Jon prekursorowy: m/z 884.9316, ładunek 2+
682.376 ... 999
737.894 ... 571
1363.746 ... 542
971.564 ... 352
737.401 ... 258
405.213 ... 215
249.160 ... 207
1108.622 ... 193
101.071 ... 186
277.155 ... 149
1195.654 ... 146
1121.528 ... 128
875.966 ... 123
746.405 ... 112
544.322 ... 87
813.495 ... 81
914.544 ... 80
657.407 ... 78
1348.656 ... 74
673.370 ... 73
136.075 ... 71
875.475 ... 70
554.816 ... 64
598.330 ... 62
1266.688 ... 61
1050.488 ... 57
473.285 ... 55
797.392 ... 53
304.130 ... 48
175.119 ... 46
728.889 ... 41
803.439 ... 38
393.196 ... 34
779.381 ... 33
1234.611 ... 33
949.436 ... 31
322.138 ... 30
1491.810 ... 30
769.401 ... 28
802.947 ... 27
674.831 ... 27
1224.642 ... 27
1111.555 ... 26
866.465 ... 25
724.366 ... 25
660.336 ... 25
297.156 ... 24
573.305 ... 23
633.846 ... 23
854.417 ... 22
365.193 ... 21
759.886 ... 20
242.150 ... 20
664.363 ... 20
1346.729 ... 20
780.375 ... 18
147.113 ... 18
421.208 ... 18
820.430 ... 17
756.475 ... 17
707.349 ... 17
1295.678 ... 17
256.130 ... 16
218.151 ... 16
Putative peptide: YSAVNIATGEREEMAK
ID confidence: 0.90
Other contenders: none
PTMs: none
Molecular formula: C74H121N21O27S
Precursor error: +1.4 ppm
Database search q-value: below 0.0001
Protein match: Tetratricopeptide TPR_1 repeat-containing protein (Celly_2415, F0RHG6)
Position in protein: 188-203
Taxon: Cellulophaga lytica
Neutral mass: 1767.849 Da
Residues whose order the peaks leave open: Y1-S2, G9-M14
Annotation:
147.11  y1
218.15  y2
949.44  y8
1050.49  y9
1121.53  y10
1234.61  y11
1348.66  y12
674.83  y12^2
724.37  y13^2
759.89  y14^2
322.14  b3
421.21  b4
820.43  b8
304.13  b3-18
136.08  imm. Y

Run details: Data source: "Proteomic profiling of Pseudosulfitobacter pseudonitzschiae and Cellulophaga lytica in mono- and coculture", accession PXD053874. The study covers Cellulophaga lytica and Pseudosulfitobacter pseudonitzschiae. Digestion protease: trypsin. The spectra come from Orbitrap Exploris 480, and fragmentation was by HCD.